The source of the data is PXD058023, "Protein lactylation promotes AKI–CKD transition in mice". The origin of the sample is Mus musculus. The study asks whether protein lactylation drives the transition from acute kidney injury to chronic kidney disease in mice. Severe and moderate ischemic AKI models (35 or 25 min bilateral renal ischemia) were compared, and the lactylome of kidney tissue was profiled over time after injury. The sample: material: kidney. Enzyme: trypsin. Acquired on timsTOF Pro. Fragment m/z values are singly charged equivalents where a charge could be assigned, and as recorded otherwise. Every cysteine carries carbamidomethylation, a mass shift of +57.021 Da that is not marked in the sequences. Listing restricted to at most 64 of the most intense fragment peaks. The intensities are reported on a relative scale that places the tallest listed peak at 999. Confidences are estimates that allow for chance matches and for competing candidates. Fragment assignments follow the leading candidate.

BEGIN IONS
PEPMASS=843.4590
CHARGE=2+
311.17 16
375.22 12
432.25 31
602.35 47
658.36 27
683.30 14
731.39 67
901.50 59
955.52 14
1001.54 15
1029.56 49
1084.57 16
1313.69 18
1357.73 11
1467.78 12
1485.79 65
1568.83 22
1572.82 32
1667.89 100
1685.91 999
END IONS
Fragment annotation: 375.22: y3 +DLK, 432.25: y4 +G, 602.35: y6 +GL, 731.39: y7 +E, 901.50: y9 +AV, 1029.56: y10 +Q, 1357.73: y12 +NK(+86.04), 1485.79: y13 +Q, 1572.82: y14 +S, 955.52: b8, 1084.57: b9 +E, 1467.78: y13-H2O, 311.17: b3-H2O, 1685.91: precursor
Putative IDs:
- LSQNK(+86.04)QAVEGLGDLK | 0.90
PTMs: hydroxyisobutyrylation on K5; Elemental formula: C72H124N20O26; Error: +2.3 ppm; Cleavages seen: 9 of 14; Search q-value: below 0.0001; Protein's organism: Mus musculus; Neutral mass: 1684.903 Da